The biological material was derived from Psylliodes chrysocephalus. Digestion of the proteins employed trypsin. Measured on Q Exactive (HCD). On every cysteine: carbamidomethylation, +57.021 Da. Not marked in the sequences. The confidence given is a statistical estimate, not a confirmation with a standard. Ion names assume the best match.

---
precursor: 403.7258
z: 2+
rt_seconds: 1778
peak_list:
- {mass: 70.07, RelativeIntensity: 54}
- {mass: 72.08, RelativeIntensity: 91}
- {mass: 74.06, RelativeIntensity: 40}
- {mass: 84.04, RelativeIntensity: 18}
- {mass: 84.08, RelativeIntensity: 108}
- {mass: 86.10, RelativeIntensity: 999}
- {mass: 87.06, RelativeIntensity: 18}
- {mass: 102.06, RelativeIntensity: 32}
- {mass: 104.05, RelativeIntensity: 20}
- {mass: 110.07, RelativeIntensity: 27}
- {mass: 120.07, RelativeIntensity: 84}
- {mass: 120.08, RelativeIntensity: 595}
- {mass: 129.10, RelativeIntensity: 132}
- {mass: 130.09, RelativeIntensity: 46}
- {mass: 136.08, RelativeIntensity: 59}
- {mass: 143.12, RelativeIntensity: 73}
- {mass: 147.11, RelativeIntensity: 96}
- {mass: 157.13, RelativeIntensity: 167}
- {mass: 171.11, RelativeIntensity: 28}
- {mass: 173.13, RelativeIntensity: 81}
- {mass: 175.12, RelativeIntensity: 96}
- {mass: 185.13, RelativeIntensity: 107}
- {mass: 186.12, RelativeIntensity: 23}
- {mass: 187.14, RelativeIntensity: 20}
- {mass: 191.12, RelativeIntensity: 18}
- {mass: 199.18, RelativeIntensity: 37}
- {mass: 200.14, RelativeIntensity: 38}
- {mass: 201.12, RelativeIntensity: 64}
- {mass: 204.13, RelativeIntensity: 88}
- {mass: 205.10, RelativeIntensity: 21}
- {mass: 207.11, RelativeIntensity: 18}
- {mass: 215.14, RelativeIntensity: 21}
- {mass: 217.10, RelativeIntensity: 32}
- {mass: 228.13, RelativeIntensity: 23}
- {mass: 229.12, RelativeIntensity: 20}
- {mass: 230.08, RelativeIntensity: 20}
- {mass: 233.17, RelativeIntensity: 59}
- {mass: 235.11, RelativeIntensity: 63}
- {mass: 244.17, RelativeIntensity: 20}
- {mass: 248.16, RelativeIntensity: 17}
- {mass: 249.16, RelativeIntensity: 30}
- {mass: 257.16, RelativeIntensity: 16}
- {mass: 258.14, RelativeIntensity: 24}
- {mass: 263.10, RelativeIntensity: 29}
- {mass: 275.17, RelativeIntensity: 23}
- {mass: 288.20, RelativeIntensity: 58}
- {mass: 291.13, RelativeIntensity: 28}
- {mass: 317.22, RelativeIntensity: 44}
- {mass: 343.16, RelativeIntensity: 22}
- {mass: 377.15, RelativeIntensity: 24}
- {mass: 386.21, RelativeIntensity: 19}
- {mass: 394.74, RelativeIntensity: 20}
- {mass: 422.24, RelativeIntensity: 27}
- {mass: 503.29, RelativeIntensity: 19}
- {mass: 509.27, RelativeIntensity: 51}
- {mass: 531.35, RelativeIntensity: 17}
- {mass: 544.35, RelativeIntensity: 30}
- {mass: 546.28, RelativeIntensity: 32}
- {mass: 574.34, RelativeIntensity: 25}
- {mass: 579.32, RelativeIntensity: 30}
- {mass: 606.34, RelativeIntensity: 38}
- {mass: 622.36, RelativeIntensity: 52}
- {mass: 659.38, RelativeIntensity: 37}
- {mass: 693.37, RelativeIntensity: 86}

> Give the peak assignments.
- y_1, 147.11
- y_2, 204.13
- y_3, 317.22
- y_5, 544.35
- y_6, 659.38
- b_2, 263.10
- b_3, 377.15
- y_1-H2O, 129.10
- y_1-NH3, 130.09
- y_2-H2O, 186.12
- a_2, 235.11
- LG-CO internal, 143.12
- LG internal, 171.11
- NI-CO internal, 200.14
- NI internal, 228.13
- DN internal, 230.08
- DNI internal, 343.16
- imm K-NH3, 84.08
- imm L/I, 86.10
- imm N, 87.06
- imm F, 120.08

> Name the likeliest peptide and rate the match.
FDNILGK
Estimated probability: 99%